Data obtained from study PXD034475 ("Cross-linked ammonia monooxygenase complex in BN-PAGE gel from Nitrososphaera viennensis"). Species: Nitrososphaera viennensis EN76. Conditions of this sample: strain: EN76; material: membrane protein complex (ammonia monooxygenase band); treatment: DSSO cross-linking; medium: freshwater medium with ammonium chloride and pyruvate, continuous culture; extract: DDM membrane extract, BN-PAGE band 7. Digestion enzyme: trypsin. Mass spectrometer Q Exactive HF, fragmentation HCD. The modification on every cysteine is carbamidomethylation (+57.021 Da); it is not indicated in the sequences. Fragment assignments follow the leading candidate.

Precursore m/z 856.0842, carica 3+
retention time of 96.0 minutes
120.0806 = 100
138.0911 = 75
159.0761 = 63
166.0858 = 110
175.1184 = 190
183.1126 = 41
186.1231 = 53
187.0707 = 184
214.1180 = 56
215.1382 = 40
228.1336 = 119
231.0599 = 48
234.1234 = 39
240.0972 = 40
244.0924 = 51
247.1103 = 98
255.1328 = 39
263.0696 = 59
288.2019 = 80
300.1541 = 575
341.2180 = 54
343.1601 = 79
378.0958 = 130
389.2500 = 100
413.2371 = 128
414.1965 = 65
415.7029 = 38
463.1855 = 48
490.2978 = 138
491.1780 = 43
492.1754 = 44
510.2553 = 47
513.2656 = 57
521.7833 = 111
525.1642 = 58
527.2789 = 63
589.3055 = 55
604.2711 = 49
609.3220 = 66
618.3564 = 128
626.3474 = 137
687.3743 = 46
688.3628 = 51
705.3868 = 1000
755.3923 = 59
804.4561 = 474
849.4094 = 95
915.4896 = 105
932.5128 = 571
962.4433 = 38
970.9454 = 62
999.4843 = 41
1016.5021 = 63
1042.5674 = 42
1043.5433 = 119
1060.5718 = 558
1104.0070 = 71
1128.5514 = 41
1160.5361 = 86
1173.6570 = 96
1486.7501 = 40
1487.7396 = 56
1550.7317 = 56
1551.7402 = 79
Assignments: 120.0806 F immonium, 159.0761 a2, 175.1184 y1, 186.1231 y3-18^2+, 187.0707 b2, 214.1180 internal NV, 215.1382 internal TL, 228.1336 internal LN, 231.0599 internal N(deam)D, 244.0924 internal EN, 263.0696 internal DM(ox), 288.2019 y2, 300.1541 b3, 341.2180 internal ILN, 343.1601 internal NVE, 378.0958 internal N(deam)DM(ox), 389.2500 y3, 413.2371 b4, 490.2978 y4, 491.1780 internal N(deam)DM(ox)I, 510.2553 b5-17, 521.7833 y9-18^2+, 525.1642 internal FN(deam)DM(ox), 527.2789 b5, 609.3220 b6-17, 618.3564 y5, 626.3474 b6, 687.3743 y6-18, 688.3628 y6-17, 705.3868 y6, 755.3923 b7, 804.4561 y7, 849.4094 y14^2+, 915.4896 y8-17, 932.5128 y8, 962.4433 y16-17^2+, 970.9454 y16^2+, 999.4843 b9-17, 1016.5021 b9, 1042.5674 y9-18, 1043.5433 y9-17, 1060.5718 y9, 1173.6570 y10, 1486.7501 y13-64, 1550.7317 y13, 1551.7402 y13 isotope
Best match: DAILNVENFN(deam)DM(ox)IQQVSQTTLR (prob. 0.95)
Mods: deamidation on N10 and oxidation on M12; Chemical formula: C108H176N30O40S; Theoretical neutral mass: 2565.2381 Da; Explained intensity: 86%; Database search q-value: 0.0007; Protein match: Stomatin-like protein (NVIE_014050, A0A060HG84); Species: Nitrososphaera viennensis; Measured neutral mass: 2565.231 Da; Order taken from the database: D1-A2, N10-M12